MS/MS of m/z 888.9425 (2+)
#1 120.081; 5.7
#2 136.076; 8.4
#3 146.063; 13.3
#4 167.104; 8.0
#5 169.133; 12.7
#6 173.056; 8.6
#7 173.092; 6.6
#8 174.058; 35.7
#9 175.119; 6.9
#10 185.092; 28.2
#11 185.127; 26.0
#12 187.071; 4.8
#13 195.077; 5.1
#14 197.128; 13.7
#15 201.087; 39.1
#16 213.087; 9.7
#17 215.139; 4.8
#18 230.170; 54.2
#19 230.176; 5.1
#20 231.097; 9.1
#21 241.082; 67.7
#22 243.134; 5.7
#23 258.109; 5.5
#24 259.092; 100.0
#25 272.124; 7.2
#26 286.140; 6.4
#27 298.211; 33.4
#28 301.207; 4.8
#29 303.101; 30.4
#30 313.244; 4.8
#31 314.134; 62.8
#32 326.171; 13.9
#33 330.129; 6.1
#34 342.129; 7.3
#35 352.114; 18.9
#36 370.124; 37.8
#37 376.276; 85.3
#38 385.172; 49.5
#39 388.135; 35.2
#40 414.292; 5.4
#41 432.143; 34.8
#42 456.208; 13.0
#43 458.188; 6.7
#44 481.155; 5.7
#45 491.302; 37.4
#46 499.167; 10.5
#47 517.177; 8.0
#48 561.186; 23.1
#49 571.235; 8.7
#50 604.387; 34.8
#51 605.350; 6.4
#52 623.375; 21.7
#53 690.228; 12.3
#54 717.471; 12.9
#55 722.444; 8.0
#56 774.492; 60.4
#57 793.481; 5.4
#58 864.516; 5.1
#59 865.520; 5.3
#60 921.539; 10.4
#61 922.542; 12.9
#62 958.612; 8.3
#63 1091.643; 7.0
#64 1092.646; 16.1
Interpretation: (ac)-MEEEEEAIGLLDK(tmt)
Est. probability: 0.99
Formula: C73[13C]4H126N15[15N]O29S
Calculated monoisotopic mass: 1775.8702 Da
Share of listed intensity explained: 42%
Backbone bonds with an ion: 11 of 12
Source protein: Isoform Short of Active breakpoint cluster region-related protein (ABR, Q12979-2)
Location: 1-13
Taxon: Homo sapiens
Observed mass: 1775.870 Da
Order taken from the database: A7-I8
Peaks accounted for: 146.063 a1+; 174.058 b1+; 230.170 intact tag; 303.101 b2+; 330.129 int EEA; 370.124 int EEE-H2O; 376.276 y1+; 388.135 int EEE; 432.143 b3+; 491.302 y2+; 517.177 int EEEE; 561.186 b4+; 604.387 y3+; 690.228 b5+; 717.471 y4+; 774.492 y5+; 958.612 y7+

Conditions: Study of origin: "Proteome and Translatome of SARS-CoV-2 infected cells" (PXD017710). Sample: Homo sapiens. Sample details: run type: fraction series; material: cells; fraction: 1. The digest was prepared with trypsin. These are HCD spectra acquired on Q Exactive HF.